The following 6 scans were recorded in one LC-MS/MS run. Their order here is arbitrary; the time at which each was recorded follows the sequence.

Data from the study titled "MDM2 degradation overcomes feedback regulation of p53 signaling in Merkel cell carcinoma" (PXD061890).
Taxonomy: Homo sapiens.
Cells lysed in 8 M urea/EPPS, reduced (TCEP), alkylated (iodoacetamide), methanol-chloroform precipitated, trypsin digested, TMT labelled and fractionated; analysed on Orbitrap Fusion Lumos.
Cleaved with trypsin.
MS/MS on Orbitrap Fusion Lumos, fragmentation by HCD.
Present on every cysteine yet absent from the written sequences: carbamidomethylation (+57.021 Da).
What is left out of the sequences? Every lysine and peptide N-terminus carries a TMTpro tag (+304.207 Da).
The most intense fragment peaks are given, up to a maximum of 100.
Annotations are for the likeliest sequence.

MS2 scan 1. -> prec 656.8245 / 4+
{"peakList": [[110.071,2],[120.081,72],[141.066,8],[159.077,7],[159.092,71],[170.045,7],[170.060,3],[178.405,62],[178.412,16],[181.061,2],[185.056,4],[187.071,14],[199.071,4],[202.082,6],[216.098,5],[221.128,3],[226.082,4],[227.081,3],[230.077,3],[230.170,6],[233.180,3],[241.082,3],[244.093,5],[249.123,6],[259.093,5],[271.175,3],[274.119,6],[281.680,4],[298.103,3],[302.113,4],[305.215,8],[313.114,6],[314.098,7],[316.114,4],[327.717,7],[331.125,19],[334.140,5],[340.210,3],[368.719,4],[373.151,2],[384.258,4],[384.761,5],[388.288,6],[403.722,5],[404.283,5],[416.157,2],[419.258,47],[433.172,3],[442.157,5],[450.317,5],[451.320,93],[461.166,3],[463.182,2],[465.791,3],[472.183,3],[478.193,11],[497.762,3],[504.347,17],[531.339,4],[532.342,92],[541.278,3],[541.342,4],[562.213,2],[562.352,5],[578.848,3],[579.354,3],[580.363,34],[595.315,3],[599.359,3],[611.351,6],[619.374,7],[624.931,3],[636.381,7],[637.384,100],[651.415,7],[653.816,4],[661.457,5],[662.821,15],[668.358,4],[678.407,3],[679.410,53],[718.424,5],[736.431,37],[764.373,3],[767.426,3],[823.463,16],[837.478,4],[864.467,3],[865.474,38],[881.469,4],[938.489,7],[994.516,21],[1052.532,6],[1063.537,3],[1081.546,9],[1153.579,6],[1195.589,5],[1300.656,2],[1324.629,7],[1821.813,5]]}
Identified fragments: 120.08 -> immonium F | 159.08 -> internal GE-CO | 159.09 -> immonium W | 187.07 -> internal GE | 202.08 -> internal SN | 216.10 -> internal TN | 221.13 -> internal FT-CO | 226.08 -> internal NE-H2O | 230.08 -> internal ND | 241.08 -> internal EE-H2O | 244.09 -> internal NE | 249.12 -> internal FT | 259.09 -> internal EE | 274.12 -> internal DW-CO | 281.68 -> y2-H2O²⁺ | 298.10 -> internal GEE-H2O | 302.11 -> internal DW | 305.22 -> tag ion | 313.11 -> internal ESN-H2O | 316.11 -> internal GEE | 331.13 -> internal ESN | 334.14 -> internal FGE | 373.15 -> internal WGE | 403.72 -> y4-NH3²⁺ | 416.16 -> internal NDW | 419.26 -> b1 | 451.32 -> y1 | 463.18 -> internal FGEE | 478.19 -> internal SNEF | 504.35 -> a2 | 532.34 -> b2 | 562.35 -> y2-H2O | 580.36 -> y2 | 619.37 -> y3-H2O | 637.38 -> y3 | 651.42 -> a3 | 679.41 -> b3 | 718.42 -> b4-H2O | 736.43 -> b4 | 823.46 -> y4 | 837.48 -> a5 | 865.47 -> b5 | 938.49 -> y5 | 994.52 -> b6 | 1052.53 -> y6 | 1063.54 -> b7-H2O | 1081.55 -> b7 | 1153.58 -> y7 | 1195.59 -> b8 | 1300.66 -> y8 | 1324.63 -> b9
Candidate sequences:
1. NIFGEESNEFTNDWGEK | very high, 99%
Eluted at 68.6 min

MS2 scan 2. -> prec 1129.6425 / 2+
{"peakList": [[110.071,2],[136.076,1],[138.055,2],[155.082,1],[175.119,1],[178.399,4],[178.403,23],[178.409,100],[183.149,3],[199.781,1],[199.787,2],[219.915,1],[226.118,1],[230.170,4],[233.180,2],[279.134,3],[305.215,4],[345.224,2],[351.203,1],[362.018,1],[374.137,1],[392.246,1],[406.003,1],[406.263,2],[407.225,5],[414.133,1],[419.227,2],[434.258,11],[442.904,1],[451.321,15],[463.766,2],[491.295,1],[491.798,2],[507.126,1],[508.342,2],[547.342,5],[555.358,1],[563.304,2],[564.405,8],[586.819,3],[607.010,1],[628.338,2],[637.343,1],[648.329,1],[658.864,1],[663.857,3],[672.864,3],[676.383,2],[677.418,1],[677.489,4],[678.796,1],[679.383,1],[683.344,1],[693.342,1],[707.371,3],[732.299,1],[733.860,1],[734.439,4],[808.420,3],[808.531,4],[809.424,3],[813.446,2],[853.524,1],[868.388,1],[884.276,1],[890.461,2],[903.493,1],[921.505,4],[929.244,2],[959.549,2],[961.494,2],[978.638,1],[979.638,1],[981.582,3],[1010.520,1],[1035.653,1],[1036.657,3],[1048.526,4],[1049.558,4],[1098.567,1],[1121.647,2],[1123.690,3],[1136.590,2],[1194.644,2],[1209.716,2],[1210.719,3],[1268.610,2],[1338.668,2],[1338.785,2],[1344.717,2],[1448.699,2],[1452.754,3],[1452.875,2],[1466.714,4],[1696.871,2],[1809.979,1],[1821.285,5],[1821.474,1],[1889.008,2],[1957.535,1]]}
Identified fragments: 305.22 -> tag ion | 406.26 -> a1 | 434.26 -> b1 | 451.32 -> y1 | 547.34 -> b2 | 564.41 -> y2 | 677.49 -> y3 | 679.38 -> a3 | 707.37 -> b3 | 808.42 -> b4 | 808.53 -> y4 | 903.49 -> b5-H2O | 921.51 -> b5 | 978.64 -> y6 | 979.64 -> y6 isotope | 1035.65 -> y7 | 1049.56 -> b6 | 1136.59 -> b7 | 1209.72 -> y9 | 1210.72 -> y9 isotope
Candidate sequences:
1. EICTIQSSGGIMLLK | very high, 99%
Eluted at 76.3 min

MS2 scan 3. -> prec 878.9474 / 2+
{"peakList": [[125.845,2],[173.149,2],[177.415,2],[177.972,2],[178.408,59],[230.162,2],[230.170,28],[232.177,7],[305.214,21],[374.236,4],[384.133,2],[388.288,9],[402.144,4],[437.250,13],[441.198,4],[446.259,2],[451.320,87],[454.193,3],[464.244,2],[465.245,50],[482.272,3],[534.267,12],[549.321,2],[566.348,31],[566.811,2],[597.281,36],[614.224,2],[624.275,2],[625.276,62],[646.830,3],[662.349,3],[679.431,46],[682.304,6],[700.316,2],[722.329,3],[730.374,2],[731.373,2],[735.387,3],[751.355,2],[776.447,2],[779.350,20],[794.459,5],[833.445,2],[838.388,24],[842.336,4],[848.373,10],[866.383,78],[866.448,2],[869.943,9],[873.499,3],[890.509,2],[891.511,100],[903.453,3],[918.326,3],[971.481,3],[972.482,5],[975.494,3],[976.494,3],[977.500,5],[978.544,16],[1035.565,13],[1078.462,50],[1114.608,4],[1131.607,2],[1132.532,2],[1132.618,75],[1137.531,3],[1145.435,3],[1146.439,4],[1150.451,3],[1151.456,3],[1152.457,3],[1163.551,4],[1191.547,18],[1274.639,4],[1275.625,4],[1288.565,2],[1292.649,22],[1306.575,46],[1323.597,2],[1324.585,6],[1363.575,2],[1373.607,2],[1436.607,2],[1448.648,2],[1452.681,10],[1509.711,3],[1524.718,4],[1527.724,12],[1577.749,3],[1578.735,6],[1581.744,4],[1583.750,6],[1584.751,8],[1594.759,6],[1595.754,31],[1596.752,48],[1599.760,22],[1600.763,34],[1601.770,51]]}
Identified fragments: 305.21 -> tag ion | 402.14 -> internal CPGS | 437.25 -> a1 | 441.20 -> internal PDID | 446.26 -> y5²⁺ | 451.32 -> y1 | 454.19 -> internal PGSPD | 465.25 -> b1 | 549.32 -> y2-NH3 | 566.35 -> y2 | 566.81 -> y8²⁺ | 597.28 -> a2 | 625.28 -> b2 | 646.83 -> y9²⁺ | 679.43 -> y3 | 722.33 -> b3 | 751.36 -> a4 | 776.45 -> y4-H2O | 779.35 -> b4 | 794.46 -> y4 | 838.39 -> a5 | 848.37 -> b5-H2O | 866.38 -> b5 | 869.94 -> parent-H2O²⁺ | 873.50 -> y5-H2O | 891.51 -> y5 | 978.54 -> y6 | 1035.57 -> y7 | 1078.46 -> b7 | 1114.61 -> y8-H2O | 1132.62 -> y8 | 1163.55 -> a8 | 1191.55 -> b8 | 1274.64 -> y9-H2O | 1275.63 -> y9-NH3 | 1288.57 -> b9-H2O | 1292.65 -> y9 | 1306.58 -> b9
Candidate sequences:
1. CCPGSPDIDK | very high, 99%
Eluted at 18.0 min

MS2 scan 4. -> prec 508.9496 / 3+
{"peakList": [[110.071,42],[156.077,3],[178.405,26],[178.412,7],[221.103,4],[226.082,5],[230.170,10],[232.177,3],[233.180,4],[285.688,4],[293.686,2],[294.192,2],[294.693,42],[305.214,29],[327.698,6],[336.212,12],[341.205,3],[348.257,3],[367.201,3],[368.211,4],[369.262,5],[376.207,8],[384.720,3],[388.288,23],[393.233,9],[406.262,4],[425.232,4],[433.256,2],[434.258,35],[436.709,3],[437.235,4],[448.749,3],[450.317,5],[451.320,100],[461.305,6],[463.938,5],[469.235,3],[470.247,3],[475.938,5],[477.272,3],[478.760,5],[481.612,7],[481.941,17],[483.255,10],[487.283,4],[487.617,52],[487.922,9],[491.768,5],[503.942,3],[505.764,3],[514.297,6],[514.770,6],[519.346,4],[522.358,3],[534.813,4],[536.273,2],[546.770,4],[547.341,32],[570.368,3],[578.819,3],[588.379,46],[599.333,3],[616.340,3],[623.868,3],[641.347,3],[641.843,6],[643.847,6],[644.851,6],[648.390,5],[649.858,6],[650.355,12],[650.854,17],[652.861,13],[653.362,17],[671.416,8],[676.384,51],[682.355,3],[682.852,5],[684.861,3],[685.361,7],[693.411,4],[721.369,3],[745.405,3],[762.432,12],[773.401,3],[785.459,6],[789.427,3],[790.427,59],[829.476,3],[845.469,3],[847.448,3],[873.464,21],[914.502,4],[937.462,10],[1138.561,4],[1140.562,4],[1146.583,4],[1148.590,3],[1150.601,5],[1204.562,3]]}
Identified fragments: 110.07 -> immonium H | 294.69 -> y2²⁺ | 305.21 -> tag ion | 336.21 -> y3-CH4SO²⁺ | 368.21 -> y3²⁺ | 393.23 -> y4-CH4SO²⁺ | 406.26 -> a1 | 425.23 -> y4²⁺ | 434.26 -> b1 | 451.32 -> y1 | 487.62 -> parent-CH4SO³⁺ | 519.35 -> a2 | 547.34 -> b2 | 570.37 -> y2-H2O | 588.38 -> y2 | 648.39 -> a3 | 671.42 -> y3-CH4SO | 676.38 -> b3 | 762.43 -> a4 | 773.40 -> b4-NH3 | 785.46 -> y4-CH4SO | 790.43 -> b4 | 873.46 -> b5-CH4SO | 914.50 -> y5-CH4SO | 937.46 -> b5
Candidate sequences:
1. ELENM[+15.9949]HK | very high, 99%
Eluted at 10.8 min

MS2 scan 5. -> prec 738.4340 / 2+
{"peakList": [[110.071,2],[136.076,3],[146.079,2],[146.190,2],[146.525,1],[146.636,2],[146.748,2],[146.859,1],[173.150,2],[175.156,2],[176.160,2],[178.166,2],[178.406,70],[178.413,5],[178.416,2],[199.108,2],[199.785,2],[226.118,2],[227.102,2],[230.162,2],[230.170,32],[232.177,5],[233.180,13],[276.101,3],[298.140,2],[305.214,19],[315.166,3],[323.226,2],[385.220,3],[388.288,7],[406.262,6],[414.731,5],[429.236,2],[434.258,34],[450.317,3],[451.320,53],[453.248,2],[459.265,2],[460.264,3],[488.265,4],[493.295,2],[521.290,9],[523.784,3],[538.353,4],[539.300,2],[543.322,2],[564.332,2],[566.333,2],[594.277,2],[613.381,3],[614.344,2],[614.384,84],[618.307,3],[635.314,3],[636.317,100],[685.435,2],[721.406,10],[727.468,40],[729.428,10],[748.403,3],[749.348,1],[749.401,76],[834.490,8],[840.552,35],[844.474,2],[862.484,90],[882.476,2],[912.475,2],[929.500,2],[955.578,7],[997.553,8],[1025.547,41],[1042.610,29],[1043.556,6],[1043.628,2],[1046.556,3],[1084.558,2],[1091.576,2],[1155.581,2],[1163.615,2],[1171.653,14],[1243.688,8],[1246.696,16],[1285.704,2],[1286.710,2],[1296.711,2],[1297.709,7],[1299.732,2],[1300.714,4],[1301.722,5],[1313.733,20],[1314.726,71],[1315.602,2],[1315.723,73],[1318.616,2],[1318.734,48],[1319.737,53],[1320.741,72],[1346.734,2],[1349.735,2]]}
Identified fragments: 136.08 -> immonium Y | 305.21 -> tag ion | 406.26 -> a1 | 429.24 -> internal SDII | 434.26 -> b1 | 451.32 -> y1 | 493.30 -> a2 | 521.29 -> b2 | 614.38 -> y2 | 618.31 -> b3-H2O | 636.32 -> b3 | 721.41 -> a4 | 727.47 -> y3 | 729.43 -> parent-H2O²⁺ | 749.40 -> b4 | 834.49 -> a5 | 840.55 -> y4 | 844.47 -> b5-H2O | 862.48 -> b5 | 955.58 -> y5 | 997.55 -> a6 | 1025.55 -> b6 | 1042.61 -> y6
Candidate sequences:
1. ESDIIYK | very high, 99%
Eluted at 30.4 min

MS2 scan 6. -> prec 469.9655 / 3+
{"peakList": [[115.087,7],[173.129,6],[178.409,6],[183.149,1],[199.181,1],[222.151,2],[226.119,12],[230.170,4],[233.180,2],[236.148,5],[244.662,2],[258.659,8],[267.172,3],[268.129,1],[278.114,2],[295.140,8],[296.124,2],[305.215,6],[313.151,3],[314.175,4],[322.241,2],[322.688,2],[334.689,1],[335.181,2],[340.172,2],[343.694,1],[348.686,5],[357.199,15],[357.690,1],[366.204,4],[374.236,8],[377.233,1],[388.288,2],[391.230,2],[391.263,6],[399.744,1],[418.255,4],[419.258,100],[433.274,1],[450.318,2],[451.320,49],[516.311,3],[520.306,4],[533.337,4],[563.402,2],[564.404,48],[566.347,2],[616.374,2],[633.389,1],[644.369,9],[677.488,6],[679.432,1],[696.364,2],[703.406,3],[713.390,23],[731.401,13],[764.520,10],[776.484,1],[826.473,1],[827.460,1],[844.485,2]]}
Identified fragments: 226.12 -> internal PQ | 295.14 -> internal PQS-H2O | 305.22 -> tag ion | 313.15 -> internal PQS | 391.26 -> a1 | 419.26 -> b1 | 451.32 -> y1 | 516.31 -> b2 | 564.40 -> y2 | 616.37 -> a3 | 644.37 -> b3 | 677.49 -> y3 | 703.41 -> a4 | 713.39 -> b4-H2O | 731.40 -> b4 | 764.52 -> y4 | 826.47 -> b5-H2O | 827.46 -> b5-NH3 | 844.49 -> b5
Candidate sequences:
1. NPQSILK | high, 90%
Eluted at 33.2 min